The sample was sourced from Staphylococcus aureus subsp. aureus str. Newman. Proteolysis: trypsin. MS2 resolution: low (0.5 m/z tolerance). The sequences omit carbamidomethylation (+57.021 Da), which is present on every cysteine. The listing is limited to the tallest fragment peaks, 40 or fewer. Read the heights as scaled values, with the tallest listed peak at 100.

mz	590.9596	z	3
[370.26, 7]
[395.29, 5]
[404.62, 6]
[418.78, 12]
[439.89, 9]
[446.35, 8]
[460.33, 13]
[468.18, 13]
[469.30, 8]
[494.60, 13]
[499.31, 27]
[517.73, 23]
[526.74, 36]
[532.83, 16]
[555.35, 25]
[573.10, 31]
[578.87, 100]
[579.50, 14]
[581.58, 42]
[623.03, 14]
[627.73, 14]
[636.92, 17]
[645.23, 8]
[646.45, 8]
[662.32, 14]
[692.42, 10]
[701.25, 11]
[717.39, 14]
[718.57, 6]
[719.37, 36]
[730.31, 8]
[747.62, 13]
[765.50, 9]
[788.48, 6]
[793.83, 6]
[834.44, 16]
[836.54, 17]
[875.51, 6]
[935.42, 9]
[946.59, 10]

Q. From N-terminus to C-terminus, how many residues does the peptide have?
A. Length: 17 residues.

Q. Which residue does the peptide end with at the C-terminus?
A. Arginine, R.

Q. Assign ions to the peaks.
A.
370.26	y3
499.31	y4
662.32	y5
719.37	y6
834.44	y7
935.42	y8
468.18	y8²⁺
395.29	b4
765.50	b8
836.54	b9
418.78	b9²⁺
526.74	b11²⁺
555.35	b12²⁺
636.92	b13²⁺
793.83	b16²⁺
692.42	b14-H2O²⁺

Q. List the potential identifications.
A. GVHTLGSLATDGYENAR[Label:13C(6)15N(4)] - 99%

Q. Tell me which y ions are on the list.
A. y3, y4, y5, y6, y7 and y8.

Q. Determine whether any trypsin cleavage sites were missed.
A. Count: 0.

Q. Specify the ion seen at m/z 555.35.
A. For m/z 555.35, the assignment is b12²⁺: the first 12 residues (GVHTLGSLATDG), charge 2+.